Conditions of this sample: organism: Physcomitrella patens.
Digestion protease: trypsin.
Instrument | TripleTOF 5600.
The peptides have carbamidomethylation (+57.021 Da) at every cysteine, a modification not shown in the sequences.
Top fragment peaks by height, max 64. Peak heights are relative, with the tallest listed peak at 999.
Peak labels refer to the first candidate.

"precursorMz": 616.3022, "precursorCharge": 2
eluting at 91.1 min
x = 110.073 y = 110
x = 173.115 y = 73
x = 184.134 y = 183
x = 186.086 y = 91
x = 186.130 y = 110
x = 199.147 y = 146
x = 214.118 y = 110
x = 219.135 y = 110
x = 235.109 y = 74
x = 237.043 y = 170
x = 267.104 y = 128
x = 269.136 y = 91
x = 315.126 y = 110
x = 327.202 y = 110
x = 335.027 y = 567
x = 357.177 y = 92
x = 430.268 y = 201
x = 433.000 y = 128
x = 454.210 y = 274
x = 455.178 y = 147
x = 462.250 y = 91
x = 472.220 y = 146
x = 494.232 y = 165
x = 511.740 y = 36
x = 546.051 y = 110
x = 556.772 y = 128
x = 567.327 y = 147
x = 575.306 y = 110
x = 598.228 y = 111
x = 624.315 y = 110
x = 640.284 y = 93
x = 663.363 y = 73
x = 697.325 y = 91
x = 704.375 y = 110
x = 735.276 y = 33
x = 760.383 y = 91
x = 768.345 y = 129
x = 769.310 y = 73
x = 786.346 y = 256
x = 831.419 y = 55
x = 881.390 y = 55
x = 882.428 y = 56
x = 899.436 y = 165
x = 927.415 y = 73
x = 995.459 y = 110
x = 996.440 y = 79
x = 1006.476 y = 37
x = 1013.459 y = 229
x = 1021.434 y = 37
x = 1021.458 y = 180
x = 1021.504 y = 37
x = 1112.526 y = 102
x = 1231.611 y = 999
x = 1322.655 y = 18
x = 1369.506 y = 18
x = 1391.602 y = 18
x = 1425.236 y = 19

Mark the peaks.
y2 +VT = 219.135, y5 +EIN = 575.306, y7 +GQ = 760.383, y8 +A = 831.419, b2 +GQ = 186.086, b5 +NTA = 472.220, b8 +GQE = 786.346, b9 +I = 899.436, b10 +N = 1013.459, b11 +V = 1112.526, b5-H2O = 454.210, b8-NH3 = 769.310, b10-H2O = 995.459, b10-NH3 = 996.440, internal INV = 327.202, internal EIN = 357.177

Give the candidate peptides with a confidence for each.
GQNTAGQEINVT
Match confidence: 99%

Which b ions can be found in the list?
b2, b5, b8, b9, b10 and b11.

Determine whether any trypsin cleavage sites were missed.
Missed cleavages: none.

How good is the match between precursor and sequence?
Error in ppm: +4.7 (calculated m/z 616.2993).